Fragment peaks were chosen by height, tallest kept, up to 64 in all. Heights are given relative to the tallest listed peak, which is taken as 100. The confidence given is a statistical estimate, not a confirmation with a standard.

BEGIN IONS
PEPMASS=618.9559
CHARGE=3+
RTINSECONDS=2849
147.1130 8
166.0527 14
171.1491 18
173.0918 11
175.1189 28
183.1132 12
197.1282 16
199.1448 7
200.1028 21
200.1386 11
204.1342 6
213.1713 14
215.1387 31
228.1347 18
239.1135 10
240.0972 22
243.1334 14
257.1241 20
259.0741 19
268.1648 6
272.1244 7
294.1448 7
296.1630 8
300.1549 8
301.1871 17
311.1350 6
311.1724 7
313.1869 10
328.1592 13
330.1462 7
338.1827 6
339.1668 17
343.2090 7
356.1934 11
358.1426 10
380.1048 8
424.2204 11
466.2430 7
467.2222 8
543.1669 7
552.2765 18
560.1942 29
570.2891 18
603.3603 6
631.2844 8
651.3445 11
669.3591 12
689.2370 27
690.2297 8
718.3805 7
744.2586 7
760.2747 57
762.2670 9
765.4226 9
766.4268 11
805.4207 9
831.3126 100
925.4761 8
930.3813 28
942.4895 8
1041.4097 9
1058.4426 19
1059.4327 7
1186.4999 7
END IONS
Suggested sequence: ELAQQVQQVAAEYC[Cysteinyl]R
Estimated probability: 90%
Competing matches: none found
Modified residues: cysteinylation on C14
Monoisotopic mass: 1853.8400 Da
Explained intensity: 61%
Protein: Probable ATP-dependent RNA helicase DDX5 (DDX5, P17844)
Protein's organism: Homo sapiens
Neutral mass: 1853.846 Da
Stretches of unproven order: E1-L2, A3-Q5, Y13-C14
Marked peaks: 175.1189 y(1) | 560.1942 y(3) | 689.2370 y(4) | 760.2747 y(5) | 831.3126 y(6) | 930.3813 y(7) | 1058.4426 y(8) | 1186.4999 y(9) | 243.1334 b(2) | 570.2891 b(5) | 669.3591 b(6) | 925.4761 b(8) | 380.1048 y(2)-NH3 | 543.1669 y(3)-NH3 | 1041.4097 y(8)-NH3 | 296.1630 b(3)-H2O | 424.2204 b(4)-H2O | 552.2765 b(5)-H2O | 651.3445 b(6)-H2O | 215.1387 a(2) | 200.1028 internal-AQ | 200.1386 internal-QV-CO | 228.1347 internal-QV | 257.1241 internal-QQ | 272.1244 internal-AAE | 313.1869 internal-LAQ | 328.1592 internal-AQQ | 356.1934 internal-QQV

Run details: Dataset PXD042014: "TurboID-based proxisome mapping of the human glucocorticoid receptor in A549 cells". The sample was prepared from Homo sapiens. The digest was prepared with trypsin. Acquired on Q Exactive HF with HCD.